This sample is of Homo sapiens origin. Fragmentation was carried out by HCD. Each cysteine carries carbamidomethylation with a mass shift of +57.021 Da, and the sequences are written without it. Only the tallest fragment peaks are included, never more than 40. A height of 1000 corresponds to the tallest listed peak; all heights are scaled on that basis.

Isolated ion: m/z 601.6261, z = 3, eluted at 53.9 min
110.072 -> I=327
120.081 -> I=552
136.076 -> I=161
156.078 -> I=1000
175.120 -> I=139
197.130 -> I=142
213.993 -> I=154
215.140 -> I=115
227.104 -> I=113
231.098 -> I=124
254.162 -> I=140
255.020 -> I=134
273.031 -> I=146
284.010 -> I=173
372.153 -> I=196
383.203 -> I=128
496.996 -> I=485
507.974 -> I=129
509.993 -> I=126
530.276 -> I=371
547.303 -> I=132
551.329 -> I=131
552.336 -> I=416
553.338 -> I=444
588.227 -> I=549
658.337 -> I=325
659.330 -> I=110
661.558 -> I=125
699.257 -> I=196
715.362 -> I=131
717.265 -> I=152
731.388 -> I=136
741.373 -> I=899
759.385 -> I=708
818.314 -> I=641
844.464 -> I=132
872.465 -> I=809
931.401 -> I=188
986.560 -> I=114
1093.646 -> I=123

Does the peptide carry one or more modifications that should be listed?
Negative.

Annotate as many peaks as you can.
110.072 → immonium H
120.081 → immonium F
156.078 → y1
197.130 → TL-H2O internal
215.140 → TL internal
227.104 → PE internal
231.098 → TE internal
254.162 → b2
372.153 → y3
383.203 → b3
530.276 → b4
588.227 → y5
658.337 → b5
699.257 → y6-H2O
717.265 → y6
731.388 → a6
741.373 → b6-H2O
759.385 → b6
818.314 → y7
844.464 → a7
872.465 → b7
931.401 → y8

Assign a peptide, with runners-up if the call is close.
RPEFQTLLTESESEH, 0.99

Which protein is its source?
EPM2A-interacting protein 1 (EPM2AIP1, Q7L775), residues 315 to 329.

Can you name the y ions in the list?
y1, y3, y5, y6, y7 and y8.

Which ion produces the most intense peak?
m/z 156.078 represents y1, namely the last residue (H), charge 1+.